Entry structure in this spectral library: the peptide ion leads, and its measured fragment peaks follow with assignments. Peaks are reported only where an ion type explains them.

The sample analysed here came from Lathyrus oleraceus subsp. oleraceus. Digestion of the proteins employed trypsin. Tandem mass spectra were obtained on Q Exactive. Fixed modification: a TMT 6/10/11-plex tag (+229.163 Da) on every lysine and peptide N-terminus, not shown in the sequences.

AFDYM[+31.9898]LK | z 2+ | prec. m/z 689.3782
120.08 (14%) = immonium F;
136.08 (9%) = immonium Y;
230.17 (100%) = intact tag;
273.21 (16%) = a1;
301.21 (15%) = b1;
376.28 (29%) = y1;
420.28 (4%) = a2;
448.28 (5%) = b2;
489.36 (10%) = y2;
563.30 (27%) = b3;
652.39 (2%) = y3;
726.37 (11%) = b4;
815.46 (16%) = y4;
889.40 (12%) = b5;
930.48 (3%) = y5;
1377.75 (18%) = precursor
Confidence in the match: probable, 90%